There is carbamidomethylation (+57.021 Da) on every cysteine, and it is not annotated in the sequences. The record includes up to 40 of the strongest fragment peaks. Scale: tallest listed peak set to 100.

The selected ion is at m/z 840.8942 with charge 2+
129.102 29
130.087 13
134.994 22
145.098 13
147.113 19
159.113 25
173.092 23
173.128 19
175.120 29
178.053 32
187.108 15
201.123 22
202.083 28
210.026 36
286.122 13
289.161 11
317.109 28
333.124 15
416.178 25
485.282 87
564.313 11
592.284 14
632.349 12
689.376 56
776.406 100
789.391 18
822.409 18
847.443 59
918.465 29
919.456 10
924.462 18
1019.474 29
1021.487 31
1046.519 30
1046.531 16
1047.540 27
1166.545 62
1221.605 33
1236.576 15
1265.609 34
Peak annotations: y1 (175.12), y7 (789.39), y9 (1019.47), y10 (1166.55), y11 (1265.61), b2 (202.08), b3 (317.11), b4 (416.18)
Putative peptide: NSDVVFTETNDINGR
Confidence: firm, 98%
Also possible: none found
PTMs: none
Precursor error: -0.7 ppm
Matched intensity: 23%
Bond coverage: 7 of 14
From protein: Calcium-channel protein CCH1 (CCH1, P50077)
Position in protein: 1115-1129
Measured neutral mass: 1679.774 Da

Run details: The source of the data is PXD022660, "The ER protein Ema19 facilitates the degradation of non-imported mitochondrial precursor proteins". Species listed for the study: Chlamydomonas reinhardtii and Saccharomyces cerevisiae. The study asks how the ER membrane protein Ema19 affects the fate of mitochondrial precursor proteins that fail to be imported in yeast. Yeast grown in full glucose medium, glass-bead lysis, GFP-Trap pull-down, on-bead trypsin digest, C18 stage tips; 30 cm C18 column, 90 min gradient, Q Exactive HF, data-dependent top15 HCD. The sample: material: cell lysate; medium: full medium with 2% glucose; extract: GFP-Trap co-immunoprecipitation, on-bead tryptic digest. The digesting enzyme was trypsin. The mass spectrometer used for acquisition was Q Exactive HF. Fragment m/z values are singly charged equivalents where a charge could be assigned, and as recorded otherwise.